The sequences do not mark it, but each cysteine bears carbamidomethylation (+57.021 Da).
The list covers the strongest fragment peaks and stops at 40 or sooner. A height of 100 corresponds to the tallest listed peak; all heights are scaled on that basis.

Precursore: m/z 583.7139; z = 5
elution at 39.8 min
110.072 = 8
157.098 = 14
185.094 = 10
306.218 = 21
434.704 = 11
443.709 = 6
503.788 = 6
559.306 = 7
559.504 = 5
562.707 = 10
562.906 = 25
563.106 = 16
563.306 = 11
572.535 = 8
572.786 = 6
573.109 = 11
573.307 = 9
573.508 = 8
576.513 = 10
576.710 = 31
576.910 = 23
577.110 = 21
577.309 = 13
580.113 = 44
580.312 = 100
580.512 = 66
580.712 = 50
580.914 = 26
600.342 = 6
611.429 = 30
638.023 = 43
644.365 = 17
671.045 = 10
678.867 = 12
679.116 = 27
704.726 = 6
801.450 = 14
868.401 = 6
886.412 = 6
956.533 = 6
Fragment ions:
imm(H)	110.072
a2	157.098
b2	185.094
y5 2+	306.218
b8-H2O 2+	434.704
b8 2+	443.709
parent-H2O 5+	580.113
parent-NH3 5+	580.312
parent-NH3 5+ M+1	580.512
parent-NH3 5+ M+2	580.712
parent-NH3 5+ M+3	580.914
y5	611.429
y11 2+	644.365
y14 2+	801.450
b8-H2O	868.401
b8	886.412
y17-H2O 2+	956.533
Top candidate: SPFNHTTTVNTINSIHSSVHEPLLIR
P(correct): 60%

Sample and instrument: The sample under study is from Homo sapiens. The peptides come from proteins digested with trypsin. Fragmentation was carried out by HCD.